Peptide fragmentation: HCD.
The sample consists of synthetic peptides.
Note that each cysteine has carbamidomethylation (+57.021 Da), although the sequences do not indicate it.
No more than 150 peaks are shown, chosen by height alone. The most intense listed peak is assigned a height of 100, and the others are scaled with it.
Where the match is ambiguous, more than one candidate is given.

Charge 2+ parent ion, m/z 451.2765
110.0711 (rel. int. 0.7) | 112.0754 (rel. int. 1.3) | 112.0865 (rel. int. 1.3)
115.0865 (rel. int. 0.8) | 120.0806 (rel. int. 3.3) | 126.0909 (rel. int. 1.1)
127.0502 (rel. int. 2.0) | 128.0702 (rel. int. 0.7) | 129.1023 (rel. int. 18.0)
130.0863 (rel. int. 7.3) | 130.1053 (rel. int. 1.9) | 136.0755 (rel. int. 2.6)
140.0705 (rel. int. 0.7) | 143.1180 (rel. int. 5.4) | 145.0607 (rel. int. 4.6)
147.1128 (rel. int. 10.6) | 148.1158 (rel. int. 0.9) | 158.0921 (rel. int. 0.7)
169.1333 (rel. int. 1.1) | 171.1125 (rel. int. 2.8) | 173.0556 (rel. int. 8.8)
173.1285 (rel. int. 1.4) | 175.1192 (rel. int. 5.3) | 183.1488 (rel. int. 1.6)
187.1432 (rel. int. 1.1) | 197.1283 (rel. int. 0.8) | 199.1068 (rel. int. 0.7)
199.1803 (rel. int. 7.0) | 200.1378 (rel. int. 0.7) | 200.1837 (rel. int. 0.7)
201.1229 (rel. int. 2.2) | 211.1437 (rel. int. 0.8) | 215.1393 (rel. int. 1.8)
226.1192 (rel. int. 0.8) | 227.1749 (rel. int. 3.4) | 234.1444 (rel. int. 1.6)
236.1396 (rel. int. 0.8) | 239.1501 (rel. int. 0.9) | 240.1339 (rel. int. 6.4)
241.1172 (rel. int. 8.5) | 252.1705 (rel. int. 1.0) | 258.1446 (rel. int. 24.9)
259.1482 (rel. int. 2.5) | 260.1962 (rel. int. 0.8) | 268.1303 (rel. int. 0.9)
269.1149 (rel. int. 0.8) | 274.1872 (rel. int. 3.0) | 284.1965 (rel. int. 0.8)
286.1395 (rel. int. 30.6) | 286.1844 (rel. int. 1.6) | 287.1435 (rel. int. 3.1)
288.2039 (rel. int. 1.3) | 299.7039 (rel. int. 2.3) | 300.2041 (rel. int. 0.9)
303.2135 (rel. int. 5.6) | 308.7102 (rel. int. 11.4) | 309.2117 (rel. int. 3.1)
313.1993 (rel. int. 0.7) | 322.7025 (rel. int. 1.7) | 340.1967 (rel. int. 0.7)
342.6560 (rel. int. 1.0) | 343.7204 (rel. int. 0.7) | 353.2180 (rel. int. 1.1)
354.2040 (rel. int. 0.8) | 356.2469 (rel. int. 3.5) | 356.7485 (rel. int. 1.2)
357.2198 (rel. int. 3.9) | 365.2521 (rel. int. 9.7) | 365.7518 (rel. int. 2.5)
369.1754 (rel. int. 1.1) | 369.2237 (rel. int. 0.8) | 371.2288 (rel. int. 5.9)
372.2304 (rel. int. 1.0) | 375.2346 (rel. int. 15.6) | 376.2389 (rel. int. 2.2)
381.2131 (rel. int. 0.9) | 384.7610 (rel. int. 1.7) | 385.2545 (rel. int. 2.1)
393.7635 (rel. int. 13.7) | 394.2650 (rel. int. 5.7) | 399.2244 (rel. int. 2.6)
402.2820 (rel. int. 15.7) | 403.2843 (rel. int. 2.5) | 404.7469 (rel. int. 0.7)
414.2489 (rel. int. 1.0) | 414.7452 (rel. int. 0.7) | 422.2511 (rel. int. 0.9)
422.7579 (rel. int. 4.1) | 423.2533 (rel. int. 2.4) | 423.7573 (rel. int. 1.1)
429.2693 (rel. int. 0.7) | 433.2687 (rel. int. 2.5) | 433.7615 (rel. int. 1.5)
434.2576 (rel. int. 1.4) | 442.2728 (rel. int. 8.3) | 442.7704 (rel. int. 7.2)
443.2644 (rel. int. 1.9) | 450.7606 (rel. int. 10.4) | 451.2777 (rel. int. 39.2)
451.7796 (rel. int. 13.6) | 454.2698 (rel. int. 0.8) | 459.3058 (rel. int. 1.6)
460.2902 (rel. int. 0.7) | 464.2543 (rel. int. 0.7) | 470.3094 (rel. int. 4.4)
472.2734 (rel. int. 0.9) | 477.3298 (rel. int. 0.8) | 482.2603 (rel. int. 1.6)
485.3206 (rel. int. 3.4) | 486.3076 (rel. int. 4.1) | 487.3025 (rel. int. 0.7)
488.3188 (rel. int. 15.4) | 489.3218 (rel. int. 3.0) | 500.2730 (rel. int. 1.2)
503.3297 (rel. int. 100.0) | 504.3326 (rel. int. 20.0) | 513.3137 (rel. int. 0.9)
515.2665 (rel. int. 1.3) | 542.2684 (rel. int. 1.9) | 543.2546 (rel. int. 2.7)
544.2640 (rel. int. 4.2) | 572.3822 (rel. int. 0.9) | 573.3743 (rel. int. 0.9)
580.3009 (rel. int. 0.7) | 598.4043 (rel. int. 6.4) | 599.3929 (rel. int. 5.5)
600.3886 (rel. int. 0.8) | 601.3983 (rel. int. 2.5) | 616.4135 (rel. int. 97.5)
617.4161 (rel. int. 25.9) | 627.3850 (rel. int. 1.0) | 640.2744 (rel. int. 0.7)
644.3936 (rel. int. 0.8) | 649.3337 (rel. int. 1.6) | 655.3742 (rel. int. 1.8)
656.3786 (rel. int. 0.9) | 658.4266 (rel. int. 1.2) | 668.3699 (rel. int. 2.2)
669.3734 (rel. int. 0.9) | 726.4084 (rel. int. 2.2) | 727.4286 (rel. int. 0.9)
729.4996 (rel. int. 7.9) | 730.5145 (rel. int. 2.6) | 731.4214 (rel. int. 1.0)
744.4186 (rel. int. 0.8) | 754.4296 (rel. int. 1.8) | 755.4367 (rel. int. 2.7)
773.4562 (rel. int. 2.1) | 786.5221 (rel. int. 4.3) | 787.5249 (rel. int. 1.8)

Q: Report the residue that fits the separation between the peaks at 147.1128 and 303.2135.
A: The difference is 156.1007, which corresponds to arginine (R), residue mass 156.1011.

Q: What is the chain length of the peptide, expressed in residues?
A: Residues: 8.

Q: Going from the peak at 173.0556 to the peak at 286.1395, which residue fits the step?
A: Subtraction gives 113.0839, which matches the residue mass of leucine or isoleucine (L/I) (113.0841).

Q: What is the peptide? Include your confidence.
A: DGLLTVRK
Probability correct: 0.99

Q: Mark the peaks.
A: Imm-R-NH3 at 112.0865, y1-H2O at 129.1023, y1-NH3 at 130.0863, y1-H2O isotope at 130.1053, internal GL-CO at 143.1180, a2 at 145.0607, y1 at 147.1128, y1 isotope at 148.1158, internal GL at 171.1125, b2 at 173.0556, internal TV-CO at 173.1285, internal LT-CO at 187.1432, internal LT-H2O at 197.1283, internal LL-CO at 199.1803, internal LL-CO isotope at 200.1837, internal TV at 201.1229, internal LT at 215.1393, internal LL at 227.1749, y4++ at 252.1705, a3 at 258.1446, a3 isotope at 259.1482, b3-H2O at 268.1303, internal GLL at 284.1965, b3 at 286.1395, y2-NH3 at 286.1844, b3 isotope at 287.1435, y5-H2O++ at 299.7039, y5-H2O++ isotope at 300.2041, y2 at 303.2135, y5++ at 308.7102, y5++ isotope at 309.2117, y6-H2O++ at 356.2469, y6-H2O++ isotope at 356.7485, y6++ at 365.2521, y6++ isotope at 365.7518, a4 at 371.2288, a4 isotope at 372.2304, b4-H2O at 381.2131, y7-H2O++ at 384.7610, y3-NH3 at 385.2545, y7++ at 393.7635, y7++ isotope at 394.2650, b4 at 399.2244, y3 at 402.2820, y3 isotope at 403.2843, precursor-H2O++ at 442.2728, precursor-H2O++ isotope at 442.7704, precursor++ at 451.2777, precursor++ isotope at 451.7796, internal LTVR at 470.3094, a5 at 472.2734, b5-H2O at 482.2603, y4-H2O at 485.3206, y4-NH3 at 486.3076, b5 at 500.2730, y4 at 503.3297, y4 isotope at 504.3326, y5-H2O at 598.4043, y5-NH3 at 599.3929, y5 at 616.4135, y5 isotope at 617.4161, y6 at 729.4996, b7 at 755.4367, y7 at 786.5221, y7 isotope at 787.5249

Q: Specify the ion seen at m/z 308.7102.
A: The identity of the m/z 308.7102 peak is y5++: the last 5 residues (LTVRK), charge 2+.

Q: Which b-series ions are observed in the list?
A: b2, b3, b4, b5 and b7.